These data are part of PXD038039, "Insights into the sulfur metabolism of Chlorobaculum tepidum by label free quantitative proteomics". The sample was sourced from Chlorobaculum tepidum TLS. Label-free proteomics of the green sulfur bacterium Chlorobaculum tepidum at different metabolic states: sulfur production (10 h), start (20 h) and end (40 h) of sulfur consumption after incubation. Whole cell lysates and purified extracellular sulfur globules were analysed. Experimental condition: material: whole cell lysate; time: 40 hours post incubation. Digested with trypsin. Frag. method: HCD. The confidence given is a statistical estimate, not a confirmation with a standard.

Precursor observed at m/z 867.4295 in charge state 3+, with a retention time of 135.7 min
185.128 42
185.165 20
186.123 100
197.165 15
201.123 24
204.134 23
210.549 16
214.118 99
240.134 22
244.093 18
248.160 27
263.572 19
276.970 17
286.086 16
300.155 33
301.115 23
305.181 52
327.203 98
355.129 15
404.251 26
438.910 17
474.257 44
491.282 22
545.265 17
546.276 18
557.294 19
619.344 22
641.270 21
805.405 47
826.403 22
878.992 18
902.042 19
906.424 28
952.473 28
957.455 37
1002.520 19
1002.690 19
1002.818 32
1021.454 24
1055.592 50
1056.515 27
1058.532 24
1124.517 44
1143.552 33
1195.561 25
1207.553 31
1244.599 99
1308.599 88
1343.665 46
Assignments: 185.128 = b(2) | 186.123 = y(2)-H2O | 204.134 = y(2) | 244.093 = int AGD | 300.155 = b(3) | 305.181 = y(3) | 404.251 = y(4) | 474.257 = y(5)-NH3 | 491.282 = y(5) | 619.344 = y(6) | 805.405 = y(8) | 952.473 = y(9) | 1058.532 = b(10) | 1124.517 = y(11) | 1195.561 = y(12)
Candidates, best first:
- LADLETDKATLSFAGDFGEQSVTGK, secure
Modified residues: none; Error: +0.5 ppm; Matched intensity: 33%; Bond coverage: 12 of 24; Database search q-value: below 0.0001; From protein: Toluene transport protein, putative (CT2230, Q8KAD3); Position in protein: 275-299; Organism: Chlorobaculum tepidum; Order not shown by the fragments: L1-A2, L4-T10, L11-F13, G15-D16, G18-E19, G24-K25